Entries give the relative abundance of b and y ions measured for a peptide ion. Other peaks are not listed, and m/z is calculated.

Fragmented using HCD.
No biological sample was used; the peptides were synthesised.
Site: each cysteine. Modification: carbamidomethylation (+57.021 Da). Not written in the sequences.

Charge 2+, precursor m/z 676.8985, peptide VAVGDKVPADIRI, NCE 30
171.113 <190> "b2"
270.181 <50> "b3"
288.203 <120> "y2"
327.203 <20> "b4"
401.287 <999> "y3"
442.230 <80> "b5"
456.287 <20> "y8(2+)"
513.801 <10> "y9(2+)"
516.314 <10> "y4"
542.311 <110> "y10(2+)"
570.325 <190> "b6"
587.351 <20> "y5"
591.846 <250> "y11(2+)"
611.351 <30> "b12(2+)"
627.364 <160> "y12(2+)"
669.393 <480> "b7"
684.404 <889> "y6"
766.446 <20> "b8"
783.472 <240> "y7"
911.567 <120> "y8"
952.510 <350> "b10"
1026.594 <50> "y9"
1065.594 <20> "b11"
1083.616 <180> "y10"
1182.684 <40> "y11"

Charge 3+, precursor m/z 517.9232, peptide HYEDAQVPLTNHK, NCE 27
284.172 <20> "y2"
301.130 <30> "b2"
308.622 <60> "b5(2+)"
355.203 <529> "y6(2+)"
372.651 <100> "b6(2+)"
398.215 <20> "y3"
404.737 <40> "y7(2+)"
422.185 <30> "b7(2+)"
430.172 <10> "b3"
499.262 <90> "y4"
545.199 <100> "b4"
612.346 <70> "y5"
616.236 <220> "b5"
709.399 <999> "y6"
744.295 <759> "b6"
808.468 <50> "y7"
843.363 <210> "b7"

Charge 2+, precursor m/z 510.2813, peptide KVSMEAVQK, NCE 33
147.113 <462> "y1"
228.171 <92> "b2"
275.171 <259> "y2"
374.240 <111> "y3"
445.277 <130> "y4"
574.320 <130> "y5"
646.323 <203> "b6"
705.360 <130> "y6"
745.391 <167> "b7"
792.392 <999> "y7"
891.460 <444> "y8"

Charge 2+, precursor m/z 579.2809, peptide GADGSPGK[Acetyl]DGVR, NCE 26
129.066 <60> "b2"
175.119 <20> "y1"
244.093 <80> "b3"
301.114 <30> "b4"
331.209 <50> "y3"
385.711 <440> "y7(2+)"
388.146 <190> "b5"
429.227 <50> "y8(2+)"
446.236 <50> "y4"
457.738 <10> "y9(2+)"
515.252 <20> "y10(2+)"
616.341 <20> "y5"
673.363 <70> "y6"
770.416 <999> "y7"
857.448 <70> "y8"
914.469 <90> "y9"
1029.496 <50> "y10"

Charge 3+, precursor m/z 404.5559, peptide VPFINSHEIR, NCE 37
175.119 <300> "y1"
197.128 <60> "b2"
277.656 <170> "y4(2+)"
288.203 <490> "y2"
321.172 <120> "y5(2+)"
378.193 <180> "y6(2+)"
417.246 <290> "y3"
434.735 <90> "y7(2+)"
508.270 <70> "y8(2+)"
554.305 <280> "y4"
641.337 <390> "y5"
755.379 <999> "y6"
868.464 <310> "y7"
1015.532 <130> "y8"

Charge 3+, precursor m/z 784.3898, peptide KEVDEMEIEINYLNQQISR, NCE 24
175.119 <140> "y1"
258.145 <20> "b2"
262.151 <420> "y2"
357.213 <30> "b3"
366.665 <20> "b6(2+)"
373.201 <40> "y6(2+)"
375.235 <200> "y3"
429.743 <70> "y7(2+)"
431.187 <30> "b7(2+)"
472.240 <40> "b4"
487.729 <80> "b8(2+)"
503.294 <250> "y4"
511.275 <120> "y8(2+)"
552.250 <230> "b9(2+)"
568.296 <70> "y9(2+)"
601.283 <70> "b5"
608.792 <110> "b10(2+)"
624.838 <80> "y10(2+)"
631.352 <240> "y5"
665.813 <180> "b11(2+)"
732.323 <100> "b6"
745.395 <999> "y6"
747.345 <290> "b12(2+)"
803.887 <20> "b13(2+)"
858.479 <699> "y7"
861.366 <360> "b7"
924.938 <70> "b15(2+)"
974.450 <280> "b8"
988.967 <50> "b16(2+)"
1021.543 <340> "y8"
1045.509 <30> "b17(2+)"
1103.493 <689> "b9"
1135.585 <410> "y9"
1216.577 <200> "b10"
1248.670 <80> "y10"
1330.620 <240> "b11"
1377.712 <30> "y11"
1493.683 <110> "b12"
1606.767 <30> "b13"

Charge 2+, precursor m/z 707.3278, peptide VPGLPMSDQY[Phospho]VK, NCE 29
147.113 <40> "y1"
197.128 <50> "b2"
254.150 <140> "b3"
367.234 <240> "b4"
489.211 <10> "y3"
524.214 <170> "y8(2+)"
580.757 <30> "y9(2+)"
617.269 <60> "y4"
657.794 <559> "y11(2+)"
797.386 <10> "b8"
819.328 <80> "y6"
925.445 <10> "b9"
950.369 <40> "y7"
1047.422 <999> "y8"
1160.506 <30> "y9"
1168.474 <30> "b10"
1217.527 <140> "y10"
1267.543 <20> "b11"
1314.580 <10> "y11"

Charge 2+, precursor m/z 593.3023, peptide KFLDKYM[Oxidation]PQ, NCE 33
147.076 <141> "y1"
244.129 <999> "y2"
276.171 <91> "b2"
389.255 <40> "b3"
391.165 <101> "y3"
504.282 <71> "b4"
520.268 <71> "b8(2+)"
554.228 <81> "y4"
632.377 <50> "b5"
682.323 <71> "y5"
797.350 <151> "y6"
910.434 <303> "y7"
942.475 <161> "b7"
1057.502 <212> "y8"

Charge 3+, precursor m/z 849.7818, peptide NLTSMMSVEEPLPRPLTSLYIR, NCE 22
228.134 <418> "b2"
329.182 <116> "b3"
416.214 <23> "b4"
547.254 <70> "b5"
608.364 <93> "y10(2+)"
678.295 <70> "b6"
713.432 <232> "y12(2+)"
777.954 <186> "y13(2+)"
842.475 <511> "y14(2+)"
892.009 <302> "y15(2+)"
935.525 <697> "y16(2+)"
1001.046 <790> "y17(2+)"
1066.566 <349> "y18(2+)"
1110.082 <837> "y19(2+)"
1160.606 <999> "y20(2+)"